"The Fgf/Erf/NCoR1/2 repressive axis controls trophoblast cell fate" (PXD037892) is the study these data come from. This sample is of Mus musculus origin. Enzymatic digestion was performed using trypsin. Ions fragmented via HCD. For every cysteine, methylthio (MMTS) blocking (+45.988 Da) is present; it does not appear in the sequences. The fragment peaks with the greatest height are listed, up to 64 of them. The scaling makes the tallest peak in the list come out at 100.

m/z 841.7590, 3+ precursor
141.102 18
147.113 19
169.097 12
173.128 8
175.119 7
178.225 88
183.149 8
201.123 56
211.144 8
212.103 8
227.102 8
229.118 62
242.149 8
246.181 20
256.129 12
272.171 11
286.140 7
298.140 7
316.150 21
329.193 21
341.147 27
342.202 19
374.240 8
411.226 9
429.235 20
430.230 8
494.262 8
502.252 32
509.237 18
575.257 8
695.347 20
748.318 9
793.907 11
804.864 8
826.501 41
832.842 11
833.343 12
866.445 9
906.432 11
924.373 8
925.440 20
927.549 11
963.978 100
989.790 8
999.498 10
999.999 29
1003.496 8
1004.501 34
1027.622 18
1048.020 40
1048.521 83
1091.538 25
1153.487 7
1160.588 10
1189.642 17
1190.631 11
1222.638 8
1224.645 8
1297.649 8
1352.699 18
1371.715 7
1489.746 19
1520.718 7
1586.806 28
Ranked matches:
1) IDISPAPENPHYCLTPELLQVK, near certain
Modifications: only the fixed ones; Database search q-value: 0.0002; Protein: Dedicator of cytokinesis protein 7 (Dock7, Q8R1A4); Protein positions: 511-532; Measured neutral mass: 2522.255 Da; Order taken from the database: I1-D2, P7-N9, C13-L14, P16-L19
Peak labels:
963.978 y16^2+
1048.521 y18^2+ isotope
229.118 b2
201.123 a2
826.501 y7
1048.020 y18^2+
1586.806 y13
341.147 internal PEN
1091.538 y19^2+
316.150 internal DIS
429.235 b4
246.181 y2
1489.746 y12
342.202 b3
147.113 y1
1352.699 y11
509.237 internal PAPEN
141.102 internal PA-CO
1189.642 y10
169.097 internal PA
256.129 internal SPA
927.549 y8
793.907 y13^2+
999.498 y17^2+
411.226 b4-H2O
212.103 internal NP
374.240 y3
575.257 internal PENPH
242.149 internal LQ
227.102 internal PE
298.140 internal APE